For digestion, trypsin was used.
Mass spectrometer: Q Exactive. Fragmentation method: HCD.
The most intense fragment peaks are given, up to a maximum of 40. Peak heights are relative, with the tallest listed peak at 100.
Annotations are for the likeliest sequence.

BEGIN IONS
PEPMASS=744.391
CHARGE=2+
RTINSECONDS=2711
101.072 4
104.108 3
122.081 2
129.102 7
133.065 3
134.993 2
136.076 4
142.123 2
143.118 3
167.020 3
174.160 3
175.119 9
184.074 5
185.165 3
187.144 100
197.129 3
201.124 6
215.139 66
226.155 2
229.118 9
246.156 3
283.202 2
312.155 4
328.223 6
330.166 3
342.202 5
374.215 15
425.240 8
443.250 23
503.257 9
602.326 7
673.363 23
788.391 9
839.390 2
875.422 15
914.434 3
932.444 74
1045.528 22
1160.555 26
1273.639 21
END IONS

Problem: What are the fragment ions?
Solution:
y1	175.119
y2	246.156
y4	374.215
y5	503.257
y6	602.326
y7	673.363
y8	788.391
y9	875.422
y10	932.444
y11	1045.528
y12	1160.555
y13	1273.639
b2	215.139
b3	328.223
b4	443.250
y10-H2O	914.434
b2-H2O	197.129
b4-H2O	425.240
a2	187.144
int(LD-CO)	201.124
int(LD)	229.118
int(ILD)	342.202

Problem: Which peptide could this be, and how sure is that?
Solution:
1. TILDIGSDAVEGAAR	confident, 99%

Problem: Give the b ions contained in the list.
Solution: b2, b3 and b4.

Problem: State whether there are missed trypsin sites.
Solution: Missed sites: 0.

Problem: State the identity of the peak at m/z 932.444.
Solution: m/z 932.444 is assigned as y10, that is, the last 10 residues (GSDAVEGAAR), charge 1+.

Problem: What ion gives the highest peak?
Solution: The peak at m/z 187.144 comes from a2, that is, the first 2 residues (TI), charge 1+, minus CO.